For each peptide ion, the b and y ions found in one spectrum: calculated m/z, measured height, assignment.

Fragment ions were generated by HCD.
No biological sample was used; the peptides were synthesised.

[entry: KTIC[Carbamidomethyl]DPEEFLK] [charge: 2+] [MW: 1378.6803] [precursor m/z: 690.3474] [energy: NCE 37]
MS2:
[147.11 76] (y1),
[230.15 14] (b2),
[260.20 49] (y2),
[343.23 11] (b3),
[358.18 1] (b6^2+),
[407.27 37] (y3),
[487.22 1] (b8^2+),
[536.31 19] (y4),
[617.29 2] (b10^2+),
[618.29 51] (b5),
[665.35 2] (y5),
[762.40 100] (y6),
[844.39 25] (b7),
[877.43 11] (y7),
[973.43 49] (b8),
[1037.46 21] (y8),
[1120.50 18] (b9),
[1150.54 11] (y9),
[1233.58 5] (b10),
[1251.59 8] (y10)

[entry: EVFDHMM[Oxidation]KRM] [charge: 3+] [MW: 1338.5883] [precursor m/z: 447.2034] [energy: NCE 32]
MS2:
[150.06 10] (y1),
[229.12 6] (b2),
[291.15 2] (y4^2+),
[306.16 12] (y2),
[356.67 5] (y5^2+),
[376.19 5] (b3),
[425.20 100] (y6^2+),
[434.25 21] (y3),
[482.71 62] (y7^2+),
[491.21 10] (b4),
[556.25 80] (y8^2+),
[581.29 26] (y4),
[605.78 4] (y9^2+),
[712.33 40] (y5),
[849.39 5] (y6),
[964.42 2] (y7)

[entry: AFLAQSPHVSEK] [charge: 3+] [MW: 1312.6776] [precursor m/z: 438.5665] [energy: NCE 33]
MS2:
[147.11 88] (y1),
[219.11 100] (b2),
[276.16 8] (y2),
[300.16 15] (y5^2+),
[332.20 16] (b3),
[348.69 16] (y6^2+),
[363.19 46] (y3),
[392.20 23] (y7^2+),
[456.23 21] (y8^2+),
[462.26 37] (y4),
[491.75 59] (y9^2+),
[519.77 7] (b10^2+),
[548.29 31] (y10^2+),
[599.31 33] (y5),
[618.32 7] (b6),
[696.37 98] (y6),
[783.40 92] (y7),
[911.46 25] (y8),
[982.50 23] (y9)